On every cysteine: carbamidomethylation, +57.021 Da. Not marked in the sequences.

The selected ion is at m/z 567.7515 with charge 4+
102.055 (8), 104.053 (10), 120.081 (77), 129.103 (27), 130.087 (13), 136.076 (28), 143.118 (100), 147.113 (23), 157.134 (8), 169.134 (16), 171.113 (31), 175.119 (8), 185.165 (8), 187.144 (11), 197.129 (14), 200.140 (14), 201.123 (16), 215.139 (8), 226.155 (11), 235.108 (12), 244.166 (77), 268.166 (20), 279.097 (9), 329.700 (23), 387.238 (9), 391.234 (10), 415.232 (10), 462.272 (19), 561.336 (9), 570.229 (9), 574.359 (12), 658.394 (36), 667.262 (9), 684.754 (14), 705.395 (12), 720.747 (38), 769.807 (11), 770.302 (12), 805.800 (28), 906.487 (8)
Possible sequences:
1. AVSSFFSGSCVPCADPVAFPK, carrying a calcium ion in place of two protons (+37.947 Da) at an undetermined site (confidence 40%)
2. none of these (confidence 60%)
Matched peaks: 120.081: immonium F; 129.103: y1-18; 130.087: y1-17; 143.118: a2; 147.113: y1; 169.134: internal-VP-28; 171.113: b2; 197.129: internal-VP; 226.155: y2-18; 235.108: internal-SF; 244.166: y2; 268.166: internal-PVA; 329.700: y6^2+; 391.234: y3; 415.232: internal-PVAF; 462.272: y4; 561.336: y5; 658.394: y6

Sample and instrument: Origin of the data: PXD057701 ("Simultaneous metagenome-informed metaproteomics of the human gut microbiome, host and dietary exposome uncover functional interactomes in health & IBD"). Species in the dataset: Homo sapiens and Mus musculus. The proteins were cleaved with trypsin. Fragmentation: HCD.